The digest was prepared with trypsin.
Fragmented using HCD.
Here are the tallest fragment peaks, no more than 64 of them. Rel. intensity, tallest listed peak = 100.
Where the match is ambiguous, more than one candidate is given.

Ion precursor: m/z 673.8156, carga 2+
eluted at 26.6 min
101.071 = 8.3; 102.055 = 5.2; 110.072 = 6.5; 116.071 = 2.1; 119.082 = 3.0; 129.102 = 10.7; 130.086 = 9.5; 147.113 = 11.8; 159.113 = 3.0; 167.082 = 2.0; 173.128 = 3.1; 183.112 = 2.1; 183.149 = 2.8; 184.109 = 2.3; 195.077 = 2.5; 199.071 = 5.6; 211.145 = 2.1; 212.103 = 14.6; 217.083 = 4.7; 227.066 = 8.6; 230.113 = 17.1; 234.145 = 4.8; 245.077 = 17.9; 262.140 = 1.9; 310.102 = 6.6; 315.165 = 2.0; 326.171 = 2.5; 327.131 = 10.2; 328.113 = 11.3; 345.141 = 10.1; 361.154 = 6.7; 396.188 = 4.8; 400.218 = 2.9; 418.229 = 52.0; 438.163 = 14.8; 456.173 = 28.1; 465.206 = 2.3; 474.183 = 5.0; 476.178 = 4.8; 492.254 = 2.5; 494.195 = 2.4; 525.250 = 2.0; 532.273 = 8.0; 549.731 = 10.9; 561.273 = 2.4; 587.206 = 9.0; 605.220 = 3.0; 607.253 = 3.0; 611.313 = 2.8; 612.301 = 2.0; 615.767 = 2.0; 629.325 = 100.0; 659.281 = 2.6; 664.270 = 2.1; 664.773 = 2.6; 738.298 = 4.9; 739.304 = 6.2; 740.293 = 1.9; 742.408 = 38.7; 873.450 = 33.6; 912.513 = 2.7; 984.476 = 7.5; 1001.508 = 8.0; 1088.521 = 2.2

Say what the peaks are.
m/z 147.113: y1
m/z 234.145: y2
m/z 418.229: y4
m/z 532.273: y5
m/z 629.325: y6
m/z 315.165: y6^2
m/z 742.408: y7
m/z 873.450: y8
m/z 1001.508: y9
m/z 245.077: b2
m/z 474.183: b4
m/z 605.220: b5
m/z 129.102: y1-H2O
m/z 130.086: y1-NH3
m/z 400.218: y4-H2O
m/z 611.313: y6-H2O
m/z 612.301: y6-NH3
m/z 984.476: y9-NH3
m/z 492.254: y9-H2O^2
m/z 227.066: b2-H2O
m/z 328.113: b3-H2O
m/z 456.173: b4-H2O
m/z 102.055: a1
m/z 217.083: a2
m/z 183.149: internal LP-CO
m/z 184.109: internal PN-CO
m/z 211.145: internal LP
m/z 212.103: internal PN
m/z 230.113: internal TQ
m/z 327.131: internal DTQ-H2O
m/z 345.141: internal DTQ
m/z 361.154: internal TQM
m/z 396.188: internal PNPS
m/z 476.178: internal DTQM
m/z 101.071: imm(Q)

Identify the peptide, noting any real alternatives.
EDTQMLPNPSSK (0.99)